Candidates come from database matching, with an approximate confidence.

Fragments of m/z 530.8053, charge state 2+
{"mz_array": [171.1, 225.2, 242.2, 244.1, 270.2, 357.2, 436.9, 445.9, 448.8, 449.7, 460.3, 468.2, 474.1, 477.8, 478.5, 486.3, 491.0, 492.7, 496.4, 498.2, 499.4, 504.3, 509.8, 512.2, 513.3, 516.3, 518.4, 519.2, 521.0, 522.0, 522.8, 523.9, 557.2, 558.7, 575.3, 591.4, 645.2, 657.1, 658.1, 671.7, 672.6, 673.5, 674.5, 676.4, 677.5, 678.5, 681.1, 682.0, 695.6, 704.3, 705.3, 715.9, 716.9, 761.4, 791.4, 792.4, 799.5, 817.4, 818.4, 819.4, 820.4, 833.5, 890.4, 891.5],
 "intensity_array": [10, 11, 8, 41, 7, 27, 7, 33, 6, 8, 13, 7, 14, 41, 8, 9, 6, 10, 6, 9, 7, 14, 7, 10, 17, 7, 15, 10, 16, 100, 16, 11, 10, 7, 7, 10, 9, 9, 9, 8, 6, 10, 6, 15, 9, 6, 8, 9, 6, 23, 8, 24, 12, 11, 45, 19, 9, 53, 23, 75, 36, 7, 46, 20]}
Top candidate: GIVDTAFIPK
Match confidence: high, 99%
Mods: none | Cleavages seen: 7 of 9 | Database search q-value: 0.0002
Peak assignments:
* 244.1 = y2 +PK
* 357.2 = y3 +I
* 504.3 = y4 +F
* 575.3 = y5 +A
* 676.4 = y6 +T
* 791.4 = y7 +D
* 890.4 = y8 +V
* 445.9 = y8^2
* 171.1 = b2 +GI
* 270.2 = b3 +V
* 486.3 = b5 +DT
* 557.2 = b6 +A
* 704.3 = b7 +F
* 817.4 = b8 +I
* 468.2 = b5-H2O
* 799.5 = b8-H2O
* 242.2 = a3
* 522.0 = parent-H2O^2
* 705.3 = b7+i
* 792.4 = y7+i
* 818.4 = b8+i
* 891.5 = y8+i

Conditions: Organism(s): Ceratopteris richardii. Conditions of this sample: run type: fraction series; material: frond extract; extract: native extract, size exclusion chromatography. Cleavage enzyme: trypsin. The mass spectrometer used for acquisition was Orbitrap Fusion. MS2 resolution: low (0.5 m/z tolerance).